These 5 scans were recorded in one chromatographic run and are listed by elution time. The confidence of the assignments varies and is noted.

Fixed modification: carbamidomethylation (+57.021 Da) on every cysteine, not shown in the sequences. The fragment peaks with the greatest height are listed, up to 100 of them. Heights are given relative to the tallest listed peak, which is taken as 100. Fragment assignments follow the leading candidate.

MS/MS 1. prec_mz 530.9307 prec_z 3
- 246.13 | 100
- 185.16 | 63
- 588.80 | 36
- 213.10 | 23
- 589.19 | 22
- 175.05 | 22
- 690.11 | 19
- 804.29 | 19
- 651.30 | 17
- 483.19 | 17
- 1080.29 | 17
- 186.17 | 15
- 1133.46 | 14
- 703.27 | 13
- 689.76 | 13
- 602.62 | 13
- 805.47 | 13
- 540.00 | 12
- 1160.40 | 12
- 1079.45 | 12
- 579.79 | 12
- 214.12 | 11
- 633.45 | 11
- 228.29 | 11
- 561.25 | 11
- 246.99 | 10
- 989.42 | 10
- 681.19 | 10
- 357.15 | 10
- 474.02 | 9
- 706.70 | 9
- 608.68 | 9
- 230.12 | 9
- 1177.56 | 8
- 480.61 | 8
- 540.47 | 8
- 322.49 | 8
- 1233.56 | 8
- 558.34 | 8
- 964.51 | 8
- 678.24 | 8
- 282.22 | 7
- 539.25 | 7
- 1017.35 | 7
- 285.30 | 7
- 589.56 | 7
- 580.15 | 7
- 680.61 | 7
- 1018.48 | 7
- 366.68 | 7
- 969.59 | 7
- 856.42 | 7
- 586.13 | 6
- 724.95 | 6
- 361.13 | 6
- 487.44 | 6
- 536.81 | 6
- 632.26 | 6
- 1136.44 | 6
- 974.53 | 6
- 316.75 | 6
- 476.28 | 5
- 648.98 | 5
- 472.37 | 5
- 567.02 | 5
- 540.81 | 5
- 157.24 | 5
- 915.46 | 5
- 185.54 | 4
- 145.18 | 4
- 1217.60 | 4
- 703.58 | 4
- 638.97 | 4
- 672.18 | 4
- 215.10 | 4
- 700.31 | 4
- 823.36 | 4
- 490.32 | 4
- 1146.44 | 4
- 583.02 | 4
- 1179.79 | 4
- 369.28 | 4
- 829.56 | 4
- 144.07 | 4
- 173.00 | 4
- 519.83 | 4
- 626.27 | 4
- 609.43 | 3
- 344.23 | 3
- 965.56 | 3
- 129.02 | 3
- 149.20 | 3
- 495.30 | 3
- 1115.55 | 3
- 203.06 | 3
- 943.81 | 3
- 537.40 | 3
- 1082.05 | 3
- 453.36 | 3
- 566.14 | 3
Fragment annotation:
175.05  y(1)
246.13  y(2)
361.13  y(3)
703.27  y(6)
804.29  y(7)
964.51  y(8)
483.19  y(8)++
322.49  y(8)+++
1079.45  y(9)
540.47  y(9)++
588.80  y(10)++
632.26  y(11)++
690.11  y(12)++
213.10  b(2)
989.42  b(9)
579.79  y(10)-H2O++
185.16  a(2)
805.47  y(7) isotope
965.56  y(8) isotope
Call: LVDSPDCTTKIN(deam)AR
Assignment confidence: 98%
Calculated monoisotopic mass: 1589.7719 Da; Precursor mass error: -1.0 ppm; Stretches of unproven order: L1-V2, K10-I11

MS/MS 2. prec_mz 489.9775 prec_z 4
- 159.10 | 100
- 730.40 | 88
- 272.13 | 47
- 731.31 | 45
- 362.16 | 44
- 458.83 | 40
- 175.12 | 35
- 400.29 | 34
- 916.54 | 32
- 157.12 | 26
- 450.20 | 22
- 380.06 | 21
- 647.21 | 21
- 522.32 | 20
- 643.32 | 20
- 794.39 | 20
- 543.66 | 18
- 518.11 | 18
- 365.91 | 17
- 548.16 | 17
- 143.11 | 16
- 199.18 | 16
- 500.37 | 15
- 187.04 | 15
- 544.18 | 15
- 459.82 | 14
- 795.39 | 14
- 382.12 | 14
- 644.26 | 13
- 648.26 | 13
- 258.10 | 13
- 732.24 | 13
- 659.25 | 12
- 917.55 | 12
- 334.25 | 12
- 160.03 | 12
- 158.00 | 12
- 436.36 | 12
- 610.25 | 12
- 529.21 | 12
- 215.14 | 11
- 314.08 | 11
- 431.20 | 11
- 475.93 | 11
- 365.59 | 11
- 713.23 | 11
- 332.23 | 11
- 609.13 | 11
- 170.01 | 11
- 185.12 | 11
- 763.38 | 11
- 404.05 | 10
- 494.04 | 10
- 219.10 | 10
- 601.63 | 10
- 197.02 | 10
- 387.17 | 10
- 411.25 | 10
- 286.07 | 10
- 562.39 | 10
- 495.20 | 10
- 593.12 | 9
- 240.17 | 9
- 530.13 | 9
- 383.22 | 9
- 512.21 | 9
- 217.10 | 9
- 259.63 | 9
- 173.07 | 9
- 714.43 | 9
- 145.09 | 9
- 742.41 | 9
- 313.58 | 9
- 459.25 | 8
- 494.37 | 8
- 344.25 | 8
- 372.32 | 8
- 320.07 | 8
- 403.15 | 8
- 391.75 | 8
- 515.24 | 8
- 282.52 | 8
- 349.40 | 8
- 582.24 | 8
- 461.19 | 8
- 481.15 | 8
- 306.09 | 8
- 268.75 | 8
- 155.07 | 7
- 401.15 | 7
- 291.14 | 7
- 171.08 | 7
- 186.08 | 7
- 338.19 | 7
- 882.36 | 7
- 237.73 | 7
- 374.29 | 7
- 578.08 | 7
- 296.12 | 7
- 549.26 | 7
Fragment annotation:
175.12  y(1)
272.13  y(2)
400.29  y(3)
529.21  y(4)
643.32  y(5)
730.40  y(6)
916.54  y(7)
458.83  y(7)++
515.24  y(8)++
314.08  b(5)++
436.36  b(7)++
157.12  y(1)-H2O
362.16  b(3)-H2O
215.14  a(2)
159.10  immonium W
401.15  y(3) isotope
731.31  y(6) isotope
917.55  y(7) isotope
Call: EIHCSEN(deam)GLWSNEKPR
Assignment confidence: 95%
Calculated monoisotopic mass: 1955.8796 Da; Precursor mass error: +0.7 ppm; Stretches of unproven order: E1-S5, E6-N7

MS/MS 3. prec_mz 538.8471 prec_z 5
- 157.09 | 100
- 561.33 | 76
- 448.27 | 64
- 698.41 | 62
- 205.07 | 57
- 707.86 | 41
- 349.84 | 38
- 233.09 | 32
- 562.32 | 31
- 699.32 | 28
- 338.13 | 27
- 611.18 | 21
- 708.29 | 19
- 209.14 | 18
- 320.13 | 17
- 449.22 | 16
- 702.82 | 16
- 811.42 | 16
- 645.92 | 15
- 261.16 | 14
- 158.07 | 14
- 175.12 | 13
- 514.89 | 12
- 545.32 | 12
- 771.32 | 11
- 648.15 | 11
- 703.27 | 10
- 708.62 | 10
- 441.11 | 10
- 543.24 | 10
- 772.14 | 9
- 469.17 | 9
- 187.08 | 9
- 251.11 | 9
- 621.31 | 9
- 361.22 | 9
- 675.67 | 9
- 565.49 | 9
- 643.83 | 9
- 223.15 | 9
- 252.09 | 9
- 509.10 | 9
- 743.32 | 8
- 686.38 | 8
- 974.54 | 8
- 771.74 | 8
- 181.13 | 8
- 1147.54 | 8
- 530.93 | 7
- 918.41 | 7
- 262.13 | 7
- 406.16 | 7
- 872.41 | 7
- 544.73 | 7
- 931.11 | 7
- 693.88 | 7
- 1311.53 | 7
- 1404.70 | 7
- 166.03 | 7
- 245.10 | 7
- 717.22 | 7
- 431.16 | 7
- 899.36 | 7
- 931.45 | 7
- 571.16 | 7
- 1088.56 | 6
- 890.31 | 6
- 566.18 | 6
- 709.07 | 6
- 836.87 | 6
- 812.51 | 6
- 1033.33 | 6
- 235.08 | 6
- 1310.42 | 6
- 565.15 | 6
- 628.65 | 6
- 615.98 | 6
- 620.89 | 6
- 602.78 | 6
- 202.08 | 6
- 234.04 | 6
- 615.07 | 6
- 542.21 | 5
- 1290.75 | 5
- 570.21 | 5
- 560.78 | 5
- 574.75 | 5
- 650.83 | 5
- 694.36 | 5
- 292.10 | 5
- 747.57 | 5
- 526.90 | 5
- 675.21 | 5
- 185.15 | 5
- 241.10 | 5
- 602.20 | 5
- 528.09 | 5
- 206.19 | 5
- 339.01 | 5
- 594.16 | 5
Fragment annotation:
175.12  y(1)
361.22  y(3)
181.13  y(3)++
448.27  y(4)
561.33  y(5)
698.41  y(6)
349.84  y(6)++
811.42  y(7)
974.54  y(8)
1088.56  y(9)
1290.75  y(11)
645.92  y(11)++
1404.70  y(12)
702.82  y(12)++
469.17  y(12)+++
514.89  y(13)+++
836.87  y(14)++
931.11  y(16)++
675.67  y(17)+++
707.86  y(18)+++
233.09  b(2)
570.21  b(5)
643.83  b(11)++
157.09  y(1)-H2O
245.10  y(2)-NH3
543.24  y(5)-H2O
899.36  b(8)-H2O
205.07  a(2)
542.21  a(5)
621.31  y(16)+++ or b(16)-H2O+++
449.22  y(4) isotope
562.32  y(5) isotope
699.32  y(6) isotope
812.51  y(7) isotope
Call: TMEAHPYSTMHNSN(deam)NYLHLSVSR
Assignment confidence: 65%
Not ruled out: TMEAHPYSTMHNSNN(deam)YLHLSVSR (30%)
The doubt is over which residue is modified.

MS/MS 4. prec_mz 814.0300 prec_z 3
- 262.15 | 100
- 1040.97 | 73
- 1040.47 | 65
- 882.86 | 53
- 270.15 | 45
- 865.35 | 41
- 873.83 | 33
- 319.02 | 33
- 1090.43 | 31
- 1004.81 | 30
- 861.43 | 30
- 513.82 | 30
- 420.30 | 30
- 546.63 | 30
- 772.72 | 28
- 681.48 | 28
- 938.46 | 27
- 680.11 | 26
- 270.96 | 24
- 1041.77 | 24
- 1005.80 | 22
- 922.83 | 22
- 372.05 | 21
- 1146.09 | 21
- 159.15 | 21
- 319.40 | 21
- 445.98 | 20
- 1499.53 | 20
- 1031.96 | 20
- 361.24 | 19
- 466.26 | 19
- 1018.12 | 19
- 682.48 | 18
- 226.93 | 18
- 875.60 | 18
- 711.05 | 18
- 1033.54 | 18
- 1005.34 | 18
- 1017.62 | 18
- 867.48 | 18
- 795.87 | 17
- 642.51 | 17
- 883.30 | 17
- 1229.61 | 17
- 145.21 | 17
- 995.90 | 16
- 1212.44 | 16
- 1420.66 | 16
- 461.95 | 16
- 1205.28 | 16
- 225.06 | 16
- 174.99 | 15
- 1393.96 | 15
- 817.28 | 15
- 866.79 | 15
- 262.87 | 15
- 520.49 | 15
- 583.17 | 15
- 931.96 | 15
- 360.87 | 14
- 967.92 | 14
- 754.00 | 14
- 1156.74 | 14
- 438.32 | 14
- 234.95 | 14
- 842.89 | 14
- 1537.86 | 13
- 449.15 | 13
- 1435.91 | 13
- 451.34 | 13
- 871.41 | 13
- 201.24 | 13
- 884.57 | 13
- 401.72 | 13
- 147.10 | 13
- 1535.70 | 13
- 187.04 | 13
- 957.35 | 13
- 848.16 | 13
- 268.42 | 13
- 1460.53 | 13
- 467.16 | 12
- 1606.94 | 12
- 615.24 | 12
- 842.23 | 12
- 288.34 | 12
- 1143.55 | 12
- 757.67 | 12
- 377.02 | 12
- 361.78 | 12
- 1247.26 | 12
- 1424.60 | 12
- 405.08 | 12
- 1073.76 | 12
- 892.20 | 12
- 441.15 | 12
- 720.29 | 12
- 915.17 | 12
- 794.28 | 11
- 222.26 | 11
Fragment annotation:
147.10  y(1)
262.15  y(2)
319.02  y(3)
466.26  y(4)
817.28  y(7)
1017.62  y(9)
1420.66  y(12)
711.05  y(12)++
1535.70  y(13)
1606.94  y(14)
882.86  y(16)++
1004.81  y(18)++
1040.47  y(19)++
361.24  b(3)
1090.43  y(20)++ or b(20)++
Call: TCVADESAAN(deam)CDKSLHTLFGDK
Assignment confidence: 95%
Calculated monoisotopic mass: 2439.0682 Da; Precursor mass error: -0.0 ppm; Stretches of unproven order: T1-V3, D5-E6, S7-A8, C11-K13, S14-L15, H16-L18

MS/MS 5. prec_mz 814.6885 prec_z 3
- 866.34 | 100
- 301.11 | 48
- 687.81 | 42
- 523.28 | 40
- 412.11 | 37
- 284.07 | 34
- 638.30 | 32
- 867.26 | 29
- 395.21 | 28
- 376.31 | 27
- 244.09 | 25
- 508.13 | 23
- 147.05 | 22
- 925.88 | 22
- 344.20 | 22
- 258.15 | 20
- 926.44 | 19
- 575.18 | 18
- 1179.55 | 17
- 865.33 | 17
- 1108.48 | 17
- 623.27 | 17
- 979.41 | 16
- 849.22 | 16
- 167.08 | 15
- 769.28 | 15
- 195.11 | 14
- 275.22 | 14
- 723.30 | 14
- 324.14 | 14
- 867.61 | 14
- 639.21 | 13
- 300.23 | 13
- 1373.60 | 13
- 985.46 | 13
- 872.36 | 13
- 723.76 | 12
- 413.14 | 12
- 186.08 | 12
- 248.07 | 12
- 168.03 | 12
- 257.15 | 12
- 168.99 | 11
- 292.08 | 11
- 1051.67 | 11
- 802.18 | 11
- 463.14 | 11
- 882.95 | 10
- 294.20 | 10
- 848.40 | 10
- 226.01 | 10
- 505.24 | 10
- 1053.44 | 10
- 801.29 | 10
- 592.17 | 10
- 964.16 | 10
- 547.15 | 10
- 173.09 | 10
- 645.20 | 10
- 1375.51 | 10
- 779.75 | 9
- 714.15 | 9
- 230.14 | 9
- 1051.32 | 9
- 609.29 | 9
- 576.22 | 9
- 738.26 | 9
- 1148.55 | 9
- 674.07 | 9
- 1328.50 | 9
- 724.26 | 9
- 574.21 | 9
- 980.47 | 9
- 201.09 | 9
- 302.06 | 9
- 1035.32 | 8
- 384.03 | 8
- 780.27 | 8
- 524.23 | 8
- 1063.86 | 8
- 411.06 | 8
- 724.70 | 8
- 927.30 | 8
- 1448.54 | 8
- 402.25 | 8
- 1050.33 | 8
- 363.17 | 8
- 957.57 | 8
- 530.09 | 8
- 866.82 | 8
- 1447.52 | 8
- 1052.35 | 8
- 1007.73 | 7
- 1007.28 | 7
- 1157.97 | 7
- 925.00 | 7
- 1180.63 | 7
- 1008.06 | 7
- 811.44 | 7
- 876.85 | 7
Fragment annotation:
147.05  y(1)
275.22  y(2)
523.28  y(4)
638.30  y(5)
769.28  y(6)
866.34  y(7)
979.41  y(8)
1179.55  y(10)
1373.60  y(12)
925.88  y(16)++
1007.73  y(17)++
1157.97  y(20)++
186.08  b(2)
301.11  b(3)
592.17  b(5)
257.15  y(2)-H2O
258.15  y(2)-NH3
505.24  y(4)-H2O
848.40  y(7)-H2O
284.07  b(3)-NH3
412.11  b(4)-NH3
574.21  b(5)-H2O
575.18  b(5)-NH3
623.27  b(11)-H2O++
687.81  y(12)++ or b(12)-H2O++
1148.55  b(20)++ or y(20)-H2O++
413.14  b(4)-NH3 isotope
524.23  y(4) isotope
576.22  b(5)-NH3 isotope
639.21  y(5) isotope
980.47  y(8) isotope
1180.63  y(10) isotope
Call: QGDQYSCMVGHEALPMN(deam)FTQK
Assignment confidence: 99%
Calculated monoisotopic mass: 2441.0450 Da; Precursor mass error: -0.5 ppm; Stretches of unproven order: S6-V9, G10-H11, E12-A13, F18-T19

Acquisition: Sampled organism(s): Mus musculus. The protease here was trypsin. Fragment m/z values are accurate only to about 0.5.